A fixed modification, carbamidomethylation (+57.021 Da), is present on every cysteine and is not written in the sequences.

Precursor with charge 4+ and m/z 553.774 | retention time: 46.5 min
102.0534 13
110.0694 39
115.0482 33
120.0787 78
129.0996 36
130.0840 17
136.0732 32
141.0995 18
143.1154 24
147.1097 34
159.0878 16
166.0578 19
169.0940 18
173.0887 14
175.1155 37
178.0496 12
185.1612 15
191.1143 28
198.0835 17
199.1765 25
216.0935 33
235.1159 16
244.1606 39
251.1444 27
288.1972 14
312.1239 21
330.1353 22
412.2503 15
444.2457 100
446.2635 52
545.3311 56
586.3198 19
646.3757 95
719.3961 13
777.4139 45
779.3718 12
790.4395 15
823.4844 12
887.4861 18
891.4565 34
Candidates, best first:
* (ac)-SEYNDQLTRATNMTVSAIR - 0.90
Mods: acetylation on the N-terminus
Elemental formula: C91H150N28O34S
Cleavages seen: 7 of 18
Source protein: Carnitine O-palmitoyltransferase 2, mitochondrial (CPT2, P23786)
Position in protein: 143-161
Organism: Homo sapiens
Observed mass: 2211.067 Da
Order taken from the database: S1-T11, S16-A17
Ion assignments: 646.3757 y6; 545.3311 y5; 446.2635 y4; 777.4139 y7; 175.1155 y1; 891.4565 y8; 136.0732 Y immonium; 288.1972 y2; 102.0534 a1

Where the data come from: The sample was prepared from Homo sapiens. The protease used was trypsin. Fragmentation by HCD.